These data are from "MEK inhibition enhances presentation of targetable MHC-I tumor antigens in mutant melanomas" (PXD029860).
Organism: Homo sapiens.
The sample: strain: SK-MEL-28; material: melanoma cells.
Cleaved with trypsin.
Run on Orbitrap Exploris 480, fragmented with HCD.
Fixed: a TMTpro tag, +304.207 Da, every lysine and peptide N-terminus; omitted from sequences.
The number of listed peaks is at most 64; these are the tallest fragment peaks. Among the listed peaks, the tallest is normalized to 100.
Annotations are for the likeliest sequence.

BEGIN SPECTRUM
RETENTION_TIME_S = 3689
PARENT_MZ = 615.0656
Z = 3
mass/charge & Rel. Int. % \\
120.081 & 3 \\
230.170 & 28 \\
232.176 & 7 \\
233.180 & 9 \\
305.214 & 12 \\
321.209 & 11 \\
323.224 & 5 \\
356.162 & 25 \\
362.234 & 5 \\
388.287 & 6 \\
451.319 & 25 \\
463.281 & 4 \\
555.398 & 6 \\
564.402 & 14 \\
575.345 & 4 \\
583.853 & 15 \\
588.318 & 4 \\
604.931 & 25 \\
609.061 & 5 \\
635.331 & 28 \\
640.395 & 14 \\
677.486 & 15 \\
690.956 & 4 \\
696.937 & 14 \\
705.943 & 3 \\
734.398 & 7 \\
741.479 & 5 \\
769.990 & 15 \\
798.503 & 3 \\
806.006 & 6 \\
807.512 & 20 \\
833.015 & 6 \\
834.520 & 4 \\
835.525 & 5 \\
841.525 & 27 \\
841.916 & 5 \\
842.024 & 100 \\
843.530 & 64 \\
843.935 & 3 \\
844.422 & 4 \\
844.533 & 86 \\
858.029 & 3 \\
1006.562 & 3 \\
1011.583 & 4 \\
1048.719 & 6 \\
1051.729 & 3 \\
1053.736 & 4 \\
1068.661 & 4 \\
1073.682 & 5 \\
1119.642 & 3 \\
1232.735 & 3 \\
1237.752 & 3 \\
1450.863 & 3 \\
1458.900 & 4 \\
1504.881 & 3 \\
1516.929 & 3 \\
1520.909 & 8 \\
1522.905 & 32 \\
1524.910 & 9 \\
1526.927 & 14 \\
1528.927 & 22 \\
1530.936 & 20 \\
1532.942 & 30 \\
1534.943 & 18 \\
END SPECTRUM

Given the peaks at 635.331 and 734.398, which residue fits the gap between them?
The spacing comes out at 99.067. That corresponds to valine (V), residue mass 99.068.

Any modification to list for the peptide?
The answer is no.

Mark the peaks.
{"y(1) +K": 451.32, "y(2) +L": 564.40, "y(3) +L": 677.49, "y(4) 2+ +K": 555.40, "y(5) 2+ +V": 604.93, "y(7) 2+ +GD": 690.96, "y(8) 2+ +T": 741.48, "b(1) +G": 362.23, "b(2) +T": 463.28, "b(4) +GD": 635.33, "b(5) +V": 734.40, "b(6) 2+ +K": 583.85, "b(7) 2+ +L": 640.40, "b(8) 2+ +L": 696.94, "b(6)-NH3 2+": 575.35, "prec-H2O 3+": 609.06, "tag ion": 305.21}

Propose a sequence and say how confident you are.
GTGDVKLLK [99%]